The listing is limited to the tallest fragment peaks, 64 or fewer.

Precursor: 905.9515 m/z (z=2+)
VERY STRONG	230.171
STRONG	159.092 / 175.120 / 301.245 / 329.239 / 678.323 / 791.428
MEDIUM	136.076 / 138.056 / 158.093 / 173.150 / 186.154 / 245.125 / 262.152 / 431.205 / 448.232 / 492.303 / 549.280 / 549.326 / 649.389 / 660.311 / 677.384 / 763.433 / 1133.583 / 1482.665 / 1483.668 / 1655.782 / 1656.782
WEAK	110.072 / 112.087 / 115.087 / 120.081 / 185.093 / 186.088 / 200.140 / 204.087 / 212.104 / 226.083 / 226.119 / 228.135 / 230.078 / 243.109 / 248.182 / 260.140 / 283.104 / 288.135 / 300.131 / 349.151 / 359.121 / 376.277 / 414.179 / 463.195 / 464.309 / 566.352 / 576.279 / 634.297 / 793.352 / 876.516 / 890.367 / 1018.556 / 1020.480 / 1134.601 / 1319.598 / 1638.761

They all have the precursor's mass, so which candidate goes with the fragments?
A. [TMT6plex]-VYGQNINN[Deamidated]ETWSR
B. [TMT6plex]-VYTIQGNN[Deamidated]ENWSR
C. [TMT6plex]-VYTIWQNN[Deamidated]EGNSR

Answer: A, [TMT6plex]-VYGQNINN[Deamidated]ETWSR. Totals of matched b and y ions: 17 for A, 8 for B and 8 for C.

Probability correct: 99%
Matched peaks:
* 175.120 = y1 +R
* 262.152 = y2 +S
* 448.232 = y3 +W
* 549.280 = y4 +T
* 678.323 = y5 +E
* 793.352 = y6 +N[Deamidated]
* 1020.480 = y8 +IN
* 1319.598 = y11 +GQN
* 660.311 = y11(2+)
* 1482.665 = y12 +Y
* 329.239 = b1 +[TMT6plex]-V
* 492.303 = b2 +Y
* 549.326 = b3 +G
* 677.384 = b4 +Q
* 791.428 = b5 +N
* 1018.556 = b7 +IN
* 1133.583 = b8 +N[Deamidated]
* 158.093 = y1-NH3
* 245.125 = y2-NH3
* 431.205 = y3-NH3
* 890.367 = y7-NH3
* 301.245 = a1
* 464.309 = a2
* 649.389 = a4
* 763.433 = a5
* 186.088 = int. GQ
* 200.140 = int. NI-CO
* 228.135 = int. NI
* 230.078 = int. NN[Deamidated]
* 243.109 = int. QN
* 260.140 = int. TW-CO
* 288.135 = int. TW
* 300.131 = int. GQN
* 349.151 = int. YGQ
* 359.121 = int. NN[Deamidated]E
* 463.195 = int. YGQN
* 112.087 = imm(R-NH3)
* 136.076 = imm(Y)
* 159.092 = imm(W)
* 230.171 = intact tag
* 1134.601 = b8+i
* 1483.668 = y12+i